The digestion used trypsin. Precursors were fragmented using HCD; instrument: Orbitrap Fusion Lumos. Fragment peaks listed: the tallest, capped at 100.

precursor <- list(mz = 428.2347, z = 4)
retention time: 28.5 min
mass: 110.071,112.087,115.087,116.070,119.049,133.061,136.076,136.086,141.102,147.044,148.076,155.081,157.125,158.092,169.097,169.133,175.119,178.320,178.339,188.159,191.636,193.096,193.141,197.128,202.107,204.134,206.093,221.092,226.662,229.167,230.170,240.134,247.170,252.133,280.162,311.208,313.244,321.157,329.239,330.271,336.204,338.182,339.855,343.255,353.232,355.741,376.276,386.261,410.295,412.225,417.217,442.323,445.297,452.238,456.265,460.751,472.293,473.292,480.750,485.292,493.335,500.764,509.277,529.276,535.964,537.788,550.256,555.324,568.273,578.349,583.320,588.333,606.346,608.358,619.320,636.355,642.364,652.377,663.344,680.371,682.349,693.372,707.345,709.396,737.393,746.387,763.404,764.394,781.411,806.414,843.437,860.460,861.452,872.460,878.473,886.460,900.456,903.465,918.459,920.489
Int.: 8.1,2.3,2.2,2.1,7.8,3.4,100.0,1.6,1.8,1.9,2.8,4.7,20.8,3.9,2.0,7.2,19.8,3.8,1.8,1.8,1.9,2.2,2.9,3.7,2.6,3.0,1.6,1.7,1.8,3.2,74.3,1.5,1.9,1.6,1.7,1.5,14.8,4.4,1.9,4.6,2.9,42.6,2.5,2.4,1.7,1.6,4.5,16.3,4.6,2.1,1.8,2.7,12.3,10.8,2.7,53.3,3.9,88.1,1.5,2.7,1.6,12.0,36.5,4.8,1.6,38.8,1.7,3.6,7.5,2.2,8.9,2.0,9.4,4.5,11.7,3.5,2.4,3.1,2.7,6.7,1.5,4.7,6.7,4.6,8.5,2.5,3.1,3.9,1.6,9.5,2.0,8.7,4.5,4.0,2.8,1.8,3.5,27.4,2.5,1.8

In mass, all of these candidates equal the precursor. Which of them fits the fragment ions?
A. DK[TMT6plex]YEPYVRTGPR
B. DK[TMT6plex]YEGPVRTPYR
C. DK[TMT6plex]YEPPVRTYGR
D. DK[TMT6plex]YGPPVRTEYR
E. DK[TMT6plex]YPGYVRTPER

Select D (DK[TMT6plex]YGPPVRTEYR). b and y ions matched: 5 for A, 6 for B, 5 for C, 13 for D and 7 for E.

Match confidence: very strong
Explained peaks: y1 at 175.12; y2 at 338.18; y4 at 568.27; y6^2 at 412.23; y7 at 920.49; y7^2 at 460.75; y8^2 at 509.28; y8^3 at 339.86; y9^2 at 537.79; y10^2 at 619.32; b2 at 473.29; b3 at 636.36; b4 at 693.37; y1-NH3 at 158.09; y2-NH3 at 321.16; y4-H2O at 550.26; y5-NH3 at 707.35; y6-NH3 at 806.41; y7-NH3 at 903.47; y7-NH3^2 at 452.24; y8-NH3^2 at 500.76; y9-NH3^2 at 529.28; b2-NH3 at 456.27; a2 at 445.30; a3 at 608.36; internal GP at 155.08; internal PV-CO at 169.13; internal YG-CO at 193.10; internal PV at 197.13; internal YG at 221.09; internal GPP at 252.13; internal PVR at 353.23; internal K[TMT6plex]YG at 578.35; internal PVRTE at 583.32; internal PPVRTE at 680.37; internal PVRTEY at 746.39; Imm-R-NH3 at 112.09; Imm-Y at 136.08; intact tag at 230.17